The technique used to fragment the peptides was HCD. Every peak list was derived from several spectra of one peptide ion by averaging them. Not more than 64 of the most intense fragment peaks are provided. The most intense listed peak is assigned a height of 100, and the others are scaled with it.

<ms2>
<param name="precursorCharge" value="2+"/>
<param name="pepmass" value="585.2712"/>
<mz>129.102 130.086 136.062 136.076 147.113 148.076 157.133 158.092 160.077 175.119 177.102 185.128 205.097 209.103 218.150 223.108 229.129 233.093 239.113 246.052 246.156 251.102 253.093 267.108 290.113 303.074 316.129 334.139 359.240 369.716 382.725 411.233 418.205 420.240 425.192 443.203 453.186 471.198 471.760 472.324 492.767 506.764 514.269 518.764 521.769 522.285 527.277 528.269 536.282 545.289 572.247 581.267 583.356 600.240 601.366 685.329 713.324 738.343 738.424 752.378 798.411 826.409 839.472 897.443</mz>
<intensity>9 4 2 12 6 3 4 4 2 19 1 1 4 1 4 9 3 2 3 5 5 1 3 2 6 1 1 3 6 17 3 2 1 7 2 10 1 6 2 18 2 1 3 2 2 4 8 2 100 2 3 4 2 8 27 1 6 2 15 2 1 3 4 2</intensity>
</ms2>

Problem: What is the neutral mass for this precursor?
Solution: 1168.528 Da, found by subtracting 1.00728 from the m/z and multiplying the difference by 2.

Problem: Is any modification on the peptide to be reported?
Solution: Yes, this peptide has phosphorylation on S1.

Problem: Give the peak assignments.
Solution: imm. Y = 136.076; internal IA-28 = 157.133; y1-17 = 158.092; y1 = 175.119; internal IA = 185.128; y2-17 = 229.129; b2-98 = 233.093; internal TH = 239.113; y2 = 246.156; internal HE = 267.108; a2 = 303.074; b3-98 = 334.139; y3 = 359.240; y6^2 = 369.716; y7-18^2 = 411.233; y7^2 = 420.240; b4-98 = 471.198; y4 = 472.324; y8-18^2 = 492.767; p-98^2 = 536.282; y5-18 = 583.356; b5-98 = 600.240; y5 = 601.366; b6-98 = 713.324; y6 = 738.424; b7-98 = 826.409; y7 = 839.472; b8-98 = 897.443

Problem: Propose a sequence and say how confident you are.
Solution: S(+79.97)YTHELIAR (85%); alternatively SYT(+79.97)HELIAR (15%)
The doubt is over which residue is modified.

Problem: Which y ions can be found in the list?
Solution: y1, y2, y3, y4, y5, y6 and y7.

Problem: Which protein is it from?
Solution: Glutamate racemase (murI, P22634), residues 142 to 150.